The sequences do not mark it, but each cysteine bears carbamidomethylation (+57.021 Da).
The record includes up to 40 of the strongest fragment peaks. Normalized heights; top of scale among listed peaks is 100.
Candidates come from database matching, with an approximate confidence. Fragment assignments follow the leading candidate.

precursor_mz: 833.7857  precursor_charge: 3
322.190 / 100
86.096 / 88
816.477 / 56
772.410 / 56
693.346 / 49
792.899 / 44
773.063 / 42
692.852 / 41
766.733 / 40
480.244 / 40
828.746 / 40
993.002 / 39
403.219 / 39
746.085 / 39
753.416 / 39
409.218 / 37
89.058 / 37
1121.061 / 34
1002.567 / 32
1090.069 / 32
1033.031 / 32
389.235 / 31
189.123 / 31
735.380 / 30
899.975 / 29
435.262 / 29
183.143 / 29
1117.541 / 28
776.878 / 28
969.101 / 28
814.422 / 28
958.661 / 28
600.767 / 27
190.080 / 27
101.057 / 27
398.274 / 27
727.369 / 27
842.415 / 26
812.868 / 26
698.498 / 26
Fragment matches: 86.096 imm. L/I | 322.190 b3 | 389.235 y3 | 435.262 b4 | 692.852 b12²⁺ | 727.369 b6 | 792.899 b14²⁺ | 816.477 y7 | 842.415 b15²⁺ | 1002.567 y9 | 1033.031 y18²⁺
Putative IDs: {"LAHLYEIGEDKDLSVLTNVELK": "fairly confident"}
Chemical formula: C112H183N27O37; Share of listed intensity explained: 34%; Backbone bonds with an ion: 8 of 21; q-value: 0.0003; From protein: Lysosomal alpha-mannosidase (L484_008686, W9R0K3); Neutral mass: 2498.335 Da; Residues the ladder does not order: L1-H3, Y5-E6, I7-D12, L16-V19, E20-K22

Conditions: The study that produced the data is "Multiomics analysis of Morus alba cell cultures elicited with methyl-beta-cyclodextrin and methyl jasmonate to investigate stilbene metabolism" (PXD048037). Origin (species): Morus alba. The sample: material: suspension culture cells; extract: total protein, phenol extraction, tryptic digest. The proteins underwent trypsin digestion. How were the spectra acquired? On 6550 iFunnel Q-TOF LC/MS, using CID.